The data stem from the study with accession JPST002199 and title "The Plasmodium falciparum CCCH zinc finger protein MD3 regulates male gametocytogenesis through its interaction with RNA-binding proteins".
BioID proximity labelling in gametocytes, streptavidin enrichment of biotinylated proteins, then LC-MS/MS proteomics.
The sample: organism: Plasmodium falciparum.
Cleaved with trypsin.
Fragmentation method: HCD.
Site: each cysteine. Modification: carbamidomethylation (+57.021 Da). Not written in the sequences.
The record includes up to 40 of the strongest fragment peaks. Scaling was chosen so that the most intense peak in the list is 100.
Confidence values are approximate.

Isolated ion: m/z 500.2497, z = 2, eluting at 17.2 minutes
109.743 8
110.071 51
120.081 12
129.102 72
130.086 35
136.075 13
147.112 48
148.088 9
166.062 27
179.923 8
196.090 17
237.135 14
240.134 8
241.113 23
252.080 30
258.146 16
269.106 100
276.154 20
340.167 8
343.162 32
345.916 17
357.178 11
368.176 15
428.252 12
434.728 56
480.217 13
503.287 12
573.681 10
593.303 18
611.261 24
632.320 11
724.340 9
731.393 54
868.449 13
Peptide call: MHVENIEK (high, 99%)
Molecular formula: C42H70N12O14S
Calculated monoisotopic mass: 998.4855 Da
Explained intensity: 76%
Backbone bonds with an ion: 7 of 7
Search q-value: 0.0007
Observed mass: 998.485 Da
Stretches of unproven order: none
Peak identities:
b2 269.106
y1-H2O 129.102
y7++ 434.728
y6 731.393
imm(H) 110.071
y1 147.112
y1-NH3 130.086
int. VEN 343.162
b5 611.261
a2 241.113
y2 276.154
y2-H2O 258.146
b3 368.176
int. HV 237.135
int. HVEN 480.217
y7 868.449
y4 503.287
y5 632.320
int. ENI 357.178
b6 724.340